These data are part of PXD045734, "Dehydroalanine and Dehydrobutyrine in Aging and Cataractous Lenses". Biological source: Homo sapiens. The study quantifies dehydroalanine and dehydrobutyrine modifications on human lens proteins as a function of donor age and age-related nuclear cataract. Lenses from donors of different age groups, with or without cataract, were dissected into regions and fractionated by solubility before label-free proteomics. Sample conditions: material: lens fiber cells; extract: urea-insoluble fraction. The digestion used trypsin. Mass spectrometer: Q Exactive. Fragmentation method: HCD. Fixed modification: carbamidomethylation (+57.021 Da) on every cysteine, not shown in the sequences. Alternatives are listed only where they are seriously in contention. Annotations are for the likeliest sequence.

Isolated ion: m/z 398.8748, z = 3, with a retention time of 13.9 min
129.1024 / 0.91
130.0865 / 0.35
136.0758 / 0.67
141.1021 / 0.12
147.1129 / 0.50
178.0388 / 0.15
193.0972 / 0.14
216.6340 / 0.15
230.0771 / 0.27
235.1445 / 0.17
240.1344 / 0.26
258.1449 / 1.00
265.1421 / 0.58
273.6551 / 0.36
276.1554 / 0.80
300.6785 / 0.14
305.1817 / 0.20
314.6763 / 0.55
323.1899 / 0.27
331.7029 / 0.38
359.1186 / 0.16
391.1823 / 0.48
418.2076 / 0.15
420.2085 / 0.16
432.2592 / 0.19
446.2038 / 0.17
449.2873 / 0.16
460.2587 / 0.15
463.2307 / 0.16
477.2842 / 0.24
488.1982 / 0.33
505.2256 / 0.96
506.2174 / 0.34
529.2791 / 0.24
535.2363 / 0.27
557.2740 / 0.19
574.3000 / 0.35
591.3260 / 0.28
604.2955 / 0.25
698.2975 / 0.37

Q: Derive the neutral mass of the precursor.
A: Neutral mass: 1193.603 Da; formula: (m/z − 1.00728) × 3.

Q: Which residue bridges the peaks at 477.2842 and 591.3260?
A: Gap 114.0418: asparagine (N), residue mass 114.0429.

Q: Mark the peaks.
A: 147.1129 y1 +K, 276.1554 y2 +E, 391.1823 y3 +D, 505.2256 y4 +N, 604.2955 y5 +V, 129.1024 b2++ +KK, 477.2842 b4 +GY, 591.3260 b5 +N, 130.0865 y1-NH3, 258.1449 y2-H2O, 488.1982 y4-NH3, 460.2587 b4-NH3, 574.3000 b5-NH3, 449.2873 a4, 230.0771 ND internal, 359.1186 NDE internal, 463.2307 KGYN internal, 136.0758 immonium Y

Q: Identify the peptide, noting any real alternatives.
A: KKGYNVNDEK 99%

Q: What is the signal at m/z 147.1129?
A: Identity of m/z 147.1129: y1 - the last residue (K), charge 1+.

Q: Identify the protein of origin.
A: Brain acid soluble protein 1 (BASP1, P80723), residues 9 to 18.